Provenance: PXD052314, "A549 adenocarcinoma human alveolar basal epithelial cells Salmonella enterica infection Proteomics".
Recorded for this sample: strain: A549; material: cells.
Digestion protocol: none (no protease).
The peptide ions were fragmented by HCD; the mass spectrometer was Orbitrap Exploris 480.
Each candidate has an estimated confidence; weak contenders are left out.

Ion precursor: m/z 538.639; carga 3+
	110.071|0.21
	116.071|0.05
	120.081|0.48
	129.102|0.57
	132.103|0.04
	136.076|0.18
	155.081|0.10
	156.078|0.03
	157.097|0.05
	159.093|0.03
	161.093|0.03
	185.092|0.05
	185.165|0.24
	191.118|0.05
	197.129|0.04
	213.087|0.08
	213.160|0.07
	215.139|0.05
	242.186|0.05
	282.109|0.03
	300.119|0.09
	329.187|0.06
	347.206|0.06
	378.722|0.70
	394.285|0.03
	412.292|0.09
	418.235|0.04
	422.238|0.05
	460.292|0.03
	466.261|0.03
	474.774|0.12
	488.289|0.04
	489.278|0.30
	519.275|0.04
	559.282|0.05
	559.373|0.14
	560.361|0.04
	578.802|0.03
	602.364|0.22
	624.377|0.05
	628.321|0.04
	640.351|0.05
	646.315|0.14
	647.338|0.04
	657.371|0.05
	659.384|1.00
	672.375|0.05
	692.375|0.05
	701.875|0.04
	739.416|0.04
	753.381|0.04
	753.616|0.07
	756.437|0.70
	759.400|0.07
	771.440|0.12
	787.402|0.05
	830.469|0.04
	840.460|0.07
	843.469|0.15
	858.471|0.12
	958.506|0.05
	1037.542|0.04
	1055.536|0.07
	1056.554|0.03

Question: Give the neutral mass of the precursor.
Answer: 1612.895 Da = 3 × (m/z − 1.00728).

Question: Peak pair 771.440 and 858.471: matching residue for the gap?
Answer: Peak-to-peak difference 87.031; matches serine (S), residue mass 87.032.

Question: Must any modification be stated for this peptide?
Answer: The answer is no.

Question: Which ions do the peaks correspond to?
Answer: 489.278 = y4+, 602.364 = y5+ +L, 659.384 = y6+ +G, 756.437 = y7+ +P, 378.722 = y7++, 843.469 = y8+ +S, 422.238 = y8++, 213.160 = b2+ +VL, 412.292 = b4+ +KA, 771.440 = b7+ +FPD, 858.471 = b8+ +S, 739.416 = y7-NH3+, 1037.542 = y10-H2O+, 519.275 = y10-H2O++, 628.321 = y12-H2O++, 692.375 = y13-H2O++, 394.285 = b4-H2O+, 840.460 = b8-H2O+, 185.165 = a2+, 155.081 = int. PG, 157.097 = int. SP-CO, 185.092 = int. SP, 213.087 = int. PD, 242.186 = int. LK, 282.109 = int. PDS-H2O, 300.119 = int. PDS, 347.206 = int. KAF, 460.292 = int. LKAF, 120.081 = F immonium

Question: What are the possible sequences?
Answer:
  VLKAFPDSPGLNRTV, 99%